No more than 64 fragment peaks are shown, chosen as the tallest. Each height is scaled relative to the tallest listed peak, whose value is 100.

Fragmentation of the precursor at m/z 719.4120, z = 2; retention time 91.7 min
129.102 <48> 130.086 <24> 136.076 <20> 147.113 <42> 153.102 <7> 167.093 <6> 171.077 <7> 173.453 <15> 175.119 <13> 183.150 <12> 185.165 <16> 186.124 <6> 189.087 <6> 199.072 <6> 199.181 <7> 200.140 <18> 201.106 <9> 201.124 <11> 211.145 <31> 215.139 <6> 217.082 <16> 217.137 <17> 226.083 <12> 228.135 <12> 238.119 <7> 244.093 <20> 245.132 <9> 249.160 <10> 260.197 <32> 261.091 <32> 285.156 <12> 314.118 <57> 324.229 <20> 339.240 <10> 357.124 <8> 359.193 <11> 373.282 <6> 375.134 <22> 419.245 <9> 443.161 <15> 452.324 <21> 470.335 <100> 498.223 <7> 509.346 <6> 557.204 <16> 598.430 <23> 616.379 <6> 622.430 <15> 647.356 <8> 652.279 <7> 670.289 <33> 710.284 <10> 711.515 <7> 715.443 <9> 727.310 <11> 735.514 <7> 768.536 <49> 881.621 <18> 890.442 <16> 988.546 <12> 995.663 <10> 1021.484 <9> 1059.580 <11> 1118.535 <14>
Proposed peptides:
- [Gln->pyro-Glu]-QAMENLGIKPLIK	very strong
Modifications: cyclisation to pyroglutamate on the N-terminus
Calculated mass: 1436.8061 Da
Precursor error: +2.3 ppm
Bond coverage: 10 of 12
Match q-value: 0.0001
Species: Fusobacterium nucleatum
Measured neutral mass: 1436.809 Da
Order not fixed by the main ion series: Q1-M3
Fragment matches:
- 129.102: y(1)-18
- 130.086: y(1)-17
- 147.113: y(1)
- 183.150: int. PL-28
- 200.140: int. NL-28
- 211.145: int. PL
- 226.083: int. EN-18
- 228.135: int. NL
- 244.093: int. EN
- 260.197: y(2)
- 261.091: int. ME
- 285.156: int. NLG
- 314.118: b(3)
- 324.229: int. PLI
- 339.240: int. IKP
- 357.124: int. MEN-18
- 373.282: y(3)
- 375.134: int. MEN
- 443.161: b(4)
- 452.324: y(4)-18
- 470.335: y(4)
- 557.204: b(5)
- 598.430: y(5)
- 652.279: b(6)-18
- 670.289: b(6)
- 710.284: b(7)-17
- 711.515: y(6)
- 727.310: b(7)
- 768.536: y(7)
- 881.621: y(8)
- 995.663: y(9)

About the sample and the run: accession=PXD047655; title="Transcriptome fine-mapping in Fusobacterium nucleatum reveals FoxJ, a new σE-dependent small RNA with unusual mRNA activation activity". Taxonomy: Fusobacterium nucleatum subsp. nucleatum ATCC 23726. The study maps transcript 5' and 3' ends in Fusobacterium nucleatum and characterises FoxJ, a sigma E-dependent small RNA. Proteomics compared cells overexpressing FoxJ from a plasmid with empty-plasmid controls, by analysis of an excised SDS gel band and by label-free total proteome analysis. Conditions of this sample: strain: ATCC 23726; material: cells; genome: NZ_CP028109.1. Proteolysis: trypsin. MS instrument: Orbitrap Fusion | fragmentation: HCD.